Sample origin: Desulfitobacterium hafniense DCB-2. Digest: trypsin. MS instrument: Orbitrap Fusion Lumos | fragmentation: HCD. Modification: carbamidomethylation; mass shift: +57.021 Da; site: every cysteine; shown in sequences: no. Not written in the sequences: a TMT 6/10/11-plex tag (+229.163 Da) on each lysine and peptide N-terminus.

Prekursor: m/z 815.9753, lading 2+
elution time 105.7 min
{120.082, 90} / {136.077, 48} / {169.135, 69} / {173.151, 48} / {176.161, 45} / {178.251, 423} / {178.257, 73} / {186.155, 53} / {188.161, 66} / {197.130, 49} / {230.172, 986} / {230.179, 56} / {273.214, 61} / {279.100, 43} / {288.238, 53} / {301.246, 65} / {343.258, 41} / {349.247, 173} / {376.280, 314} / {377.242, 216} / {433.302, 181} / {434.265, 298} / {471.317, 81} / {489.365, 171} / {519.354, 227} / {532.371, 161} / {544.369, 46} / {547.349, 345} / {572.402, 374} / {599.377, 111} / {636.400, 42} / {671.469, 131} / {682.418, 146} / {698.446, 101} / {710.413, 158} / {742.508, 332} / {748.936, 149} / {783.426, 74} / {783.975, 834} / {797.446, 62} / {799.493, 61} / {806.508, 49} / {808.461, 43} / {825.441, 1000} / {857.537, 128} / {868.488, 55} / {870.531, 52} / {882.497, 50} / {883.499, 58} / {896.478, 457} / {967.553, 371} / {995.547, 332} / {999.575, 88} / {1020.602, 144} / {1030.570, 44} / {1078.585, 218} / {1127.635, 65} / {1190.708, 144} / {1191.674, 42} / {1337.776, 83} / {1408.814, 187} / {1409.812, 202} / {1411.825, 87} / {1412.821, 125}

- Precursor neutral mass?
  Subtract 1.00728 from the m/z and multiply the result by 2: 1629.936 Da.

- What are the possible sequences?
  FGLYDAVM(ox)LK (confidence 99%)

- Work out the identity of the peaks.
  {"825.441": "b5", "230.172": "tag ion", "783.975": "precursor-CH4SO^2", "896.478": "b6", "572.402": "y3-CH4SO", "967.553": "a7", "547.349": "b3", "995.547": "b7", "742.508": "y5-CH4SO", "376.280": "y1", "434.265": "b2", "519.354": "a3", "1078.585": "b8-CH4SO", "377.242": "b1", "349.247": "a1", "489.365": "y2", "710.413": "b4", "682.418": "a4", "1020.602": "y7-CH4SO", "1190.708": "y9-CH4SO", "671.469": "y4-CH4SO", "857.537": "y6-CH4SO", "120.082": "imm. F", "797.446": "a5", "868.488": "a6", "806.508": "y5", "136.077": "imm. Y", "636.400": "y3", "1191.674": "b9-CH4SO"}